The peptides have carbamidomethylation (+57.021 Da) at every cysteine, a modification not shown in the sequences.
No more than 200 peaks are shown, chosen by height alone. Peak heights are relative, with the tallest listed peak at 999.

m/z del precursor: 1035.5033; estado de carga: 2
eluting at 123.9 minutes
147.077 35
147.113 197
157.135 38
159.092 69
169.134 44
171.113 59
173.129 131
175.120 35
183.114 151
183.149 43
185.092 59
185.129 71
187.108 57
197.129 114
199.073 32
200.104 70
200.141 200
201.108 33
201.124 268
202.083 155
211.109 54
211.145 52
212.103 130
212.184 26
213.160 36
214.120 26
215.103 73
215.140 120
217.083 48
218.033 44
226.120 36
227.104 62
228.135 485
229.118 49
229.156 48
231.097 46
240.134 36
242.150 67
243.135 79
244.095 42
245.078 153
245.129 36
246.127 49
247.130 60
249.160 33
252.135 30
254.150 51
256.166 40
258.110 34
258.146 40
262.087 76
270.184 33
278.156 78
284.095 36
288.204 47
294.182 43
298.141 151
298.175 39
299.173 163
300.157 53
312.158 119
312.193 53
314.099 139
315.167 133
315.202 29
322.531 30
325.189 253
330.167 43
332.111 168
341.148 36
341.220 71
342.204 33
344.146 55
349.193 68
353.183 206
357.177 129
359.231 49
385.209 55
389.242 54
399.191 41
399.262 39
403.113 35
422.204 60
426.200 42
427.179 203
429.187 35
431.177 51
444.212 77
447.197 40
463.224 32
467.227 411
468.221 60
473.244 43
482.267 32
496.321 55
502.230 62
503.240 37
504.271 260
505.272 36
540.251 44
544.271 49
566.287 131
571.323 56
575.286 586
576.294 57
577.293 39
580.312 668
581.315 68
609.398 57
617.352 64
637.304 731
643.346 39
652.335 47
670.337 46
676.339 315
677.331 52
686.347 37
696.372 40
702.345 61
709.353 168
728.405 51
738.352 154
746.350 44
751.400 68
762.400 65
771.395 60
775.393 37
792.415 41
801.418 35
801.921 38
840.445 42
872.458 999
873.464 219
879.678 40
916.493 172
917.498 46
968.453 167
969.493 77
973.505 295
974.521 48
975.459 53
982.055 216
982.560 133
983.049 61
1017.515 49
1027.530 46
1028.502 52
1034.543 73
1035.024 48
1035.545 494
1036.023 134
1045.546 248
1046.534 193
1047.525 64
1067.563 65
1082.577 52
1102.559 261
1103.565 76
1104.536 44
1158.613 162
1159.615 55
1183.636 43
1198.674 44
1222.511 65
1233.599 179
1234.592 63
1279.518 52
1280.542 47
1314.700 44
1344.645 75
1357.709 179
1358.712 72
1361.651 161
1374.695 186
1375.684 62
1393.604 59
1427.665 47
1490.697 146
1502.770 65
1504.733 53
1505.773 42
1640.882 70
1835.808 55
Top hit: (-17.03)-QGALNLEQMETPVTPEAMK
ID confidence: 99%
Other possibilities: none in contention
Modified residues: cyclisation to pyroglutamate on the N-terminus | Molecular formula: C88H144N22O31S2 | Calculated mass: 2068.9809 Da | Error: +5.4 ppm | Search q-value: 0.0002 | From protein: phosphoenolpyruvate carboxykinase (GTP) (NEMVEDRAFT_v1g166171, A7S417) | Protein's organism: Nematostella vectensis | Measured neutral mass: 2068.992 Da | Stretches of unproven order: Q1-L4, P12-V13, P15-E16
Interpreted peaks: 147.113 [y1], 212.103 [a3], 242.150 [int GAL], 278.156 [y2], 298.141 [int PEA], 298.175 [int TPV], 299.173 [int ALN], 325.189 [a4], 341.220 [int LNL], 349.193 [y3], 353.183 [b4], 357.177 [int NLE], 399.191 [int TPEA], 467.227 [b5], 575.286 [y5], 576.294 [y5 isotope], 577.293 [y5 2nd isotope], 580.312 [b6], 581.315 [b6 isotope], 676.339 [y6], 709.353 [b7], 872.458 [y8], 873.464 [y8 isotope], 968.453 [b9], 973.505 [y9], 1102.559 [y10], 1103.565 [y10 isotope], 1233.599 [y11], 1234.592 [y11 isotope], 1361.651 [y12], 1490.697 [y13]

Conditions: Sample organism: Nematostella vectensis. Recorded for this sample: material: whole polyps (3 females pooled); strain: North Carolina population; treatment: control (20 °C, normal conditions). Protease for the digest: trypsin. The peptide ions were fragmented by HCD; the mass spectrometer was Q Exactive.